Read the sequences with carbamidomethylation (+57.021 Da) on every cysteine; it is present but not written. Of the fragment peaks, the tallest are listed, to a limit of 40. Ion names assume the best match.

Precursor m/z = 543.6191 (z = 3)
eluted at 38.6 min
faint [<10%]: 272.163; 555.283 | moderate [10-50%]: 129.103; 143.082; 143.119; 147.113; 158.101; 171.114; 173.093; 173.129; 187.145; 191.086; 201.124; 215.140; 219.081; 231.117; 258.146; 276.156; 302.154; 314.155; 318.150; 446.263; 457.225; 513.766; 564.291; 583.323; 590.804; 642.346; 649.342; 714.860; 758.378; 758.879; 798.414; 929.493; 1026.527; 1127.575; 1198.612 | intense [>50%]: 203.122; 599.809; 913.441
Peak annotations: 147.113 is y1, 276.156 is y2, 446.263 is y4, 583.323 is y5, 798.414 is y7, 913.441 is y8, 457.225 is y8^2, 1026.527 is y9, 513.766 is y9^2, 1127.575 is y10, 564.291 is y10^2, 1198.612 is y11, 599.809 is y11^2, 649.342 is y12^2, 714.860 is y13^2, 758.378 is y14^2, 201.124 is b2, 129.103 is y1-H2O, 258.146 is y2-H2O, 555.283 is y10-H2O^2, 590.804 is y11-H2O^2, 314.155 is b3-H2O, 173.129 is a2, 143.119 is internal-VA-CO, 171.114 is internal-VA, 173.093 is internal-AT, 187.145 is internal-TI-CO, 191.086 is internal-SM-CO, 203.122 is internal-MV-CO, 215.140 is internal-TI, 219.081 is internal-SM, 231.117 is internal-MV, 272.163 is internal-VAT, 302.154 is internal-MVA, 318.150 is internal-SMV, 758.879 is y14^2 13C
Candidate peptides:
#1 LSMVATIDSQHGIEK (99%)
Modified residues: none
Elemental formula: C69H117N19O24S
Calculated monoisotopic mass: 1627.8240 Da
Error: +7.1 ppm
Share of listed intensity explained: 95%
Cleavages seen: 12 of 14
Taxon: Homo sapiens
Measured neutral mass: 1627.835 Da
Residues the ladder does not order: S9-Q10, G12-I13

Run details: Sample origin: Homo sapiens. The fragmentation method was HCD.